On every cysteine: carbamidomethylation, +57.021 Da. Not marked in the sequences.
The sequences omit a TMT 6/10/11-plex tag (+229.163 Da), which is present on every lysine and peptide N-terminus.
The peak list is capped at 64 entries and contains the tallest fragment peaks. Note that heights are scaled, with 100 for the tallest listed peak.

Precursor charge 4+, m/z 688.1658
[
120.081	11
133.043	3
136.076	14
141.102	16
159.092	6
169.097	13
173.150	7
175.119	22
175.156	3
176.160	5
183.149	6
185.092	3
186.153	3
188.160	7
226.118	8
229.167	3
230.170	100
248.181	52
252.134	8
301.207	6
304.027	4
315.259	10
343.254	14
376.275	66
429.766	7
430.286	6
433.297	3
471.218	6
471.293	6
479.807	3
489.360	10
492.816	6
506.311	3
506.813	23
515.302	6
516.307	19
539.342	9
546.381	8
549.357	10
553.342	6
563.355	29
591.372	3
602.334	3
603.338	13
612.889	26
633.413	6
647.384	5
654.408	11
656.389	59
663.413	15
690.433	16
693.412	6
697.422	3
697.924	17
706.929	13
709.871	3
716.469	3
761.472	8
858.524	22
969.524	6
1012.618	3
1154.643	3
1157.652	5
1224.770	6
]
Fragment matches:
| m/z | ion |
|---|---|
| 376.275 | y1 +K |
| 489.360 | y2 +I |
| 546.381 | y3 +G |
| 633.413 | y4 +S |
| 690.433 | y5 +G |
| 761.472 | y6 +A |
| 858.524 | y7 +P |
| 429.766 | y7^2 |
| 716.469 | b2 +EK |
| 471.293 | b4^2 +PQ |
| 1012.618 | b5 +A |
| 506.813 | b5^2 |
| 563.355 | b6^2 +L |
| 1224.770 | b7 +V |
| 612.889 | b7^2 |
| 663.413 | b8^2 +T |
| 706.929 | b9^2 +S |
| 654.408 | b8-H2O^2 |
| 697.924 | b9-H2O^2 |
| 226.118 | PAG internal |
| 230.170 | whole tag |
Top candidate: EKPQALVTSPATPLPAGSGIK
How sure: secure
Chemical formula: C116[13C]12H216N27[15N]3O35
Theoretical neutral mass: 2748.6358 Da
Error: -0.6 ppm
Explained intensity: 50%
Bonds covered: 14 of 20
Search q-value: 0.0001
Taxon: Mus musculus
Observed mass: 2748.634 Da

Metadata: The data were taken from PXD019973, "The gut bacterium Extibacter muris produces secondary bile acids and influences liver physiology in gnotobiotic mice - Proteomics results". The sample is from Mus musculus. Digest: trypsin. The measurements were made on Q Exactive HF.